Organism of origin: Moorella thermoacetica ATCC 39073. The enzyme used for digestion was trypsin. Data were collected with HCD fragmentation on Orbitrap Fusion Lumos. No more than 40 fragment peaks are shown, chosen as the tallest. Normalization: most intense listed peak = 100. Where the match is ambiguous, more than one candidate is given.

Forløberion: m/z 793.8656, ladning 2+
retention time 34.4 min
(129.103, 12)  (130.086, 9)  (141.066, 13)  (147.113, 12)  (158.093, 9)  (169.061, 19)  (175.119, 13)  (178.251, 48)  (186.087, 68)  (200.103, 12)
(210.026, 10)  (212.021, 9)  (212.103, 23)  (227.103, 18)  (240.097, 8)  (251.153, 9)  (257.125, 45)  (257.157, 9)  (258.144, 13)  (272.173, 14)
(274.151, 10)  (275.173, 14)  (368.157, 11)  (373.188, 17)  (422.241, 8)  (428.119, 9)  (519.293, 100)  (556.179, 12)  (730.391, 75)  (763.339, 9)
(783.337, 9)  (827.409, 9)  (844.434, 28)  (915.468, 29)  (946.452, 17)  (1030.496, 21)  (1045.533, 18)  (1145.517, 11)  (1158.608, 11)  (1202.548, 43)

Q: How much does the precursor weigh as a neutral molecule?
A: 1585.717 Da, calculated as (m/z − 1.00728) × 2.

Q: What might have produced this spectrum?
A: ANAQGDN[+0.9840]ANPNPFQK [99%]

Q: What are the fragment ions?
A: y4 = 519.29, y6 = 730.39, b2 = 186.09, b3 = 257.13, y11 = 1202.55, y8 = 915.47, y7 = 844.43, NP internal = 212.10, y9 = 1030.50, b2-NH3 = 169.06, PFQ internal = 373.19, y2 = 275.17, y2-NH3 = 258.14, y1 = 147.11, AQ internal = 200.10, y1-H2O = 129.10, y10 = 1145.52, b4-NH3 = 368.16, y7-NH3 = 827.41, y1-NH3 = 130.09, a2 = 158.09, b3-NH3 = 240.10, y3 = 422.24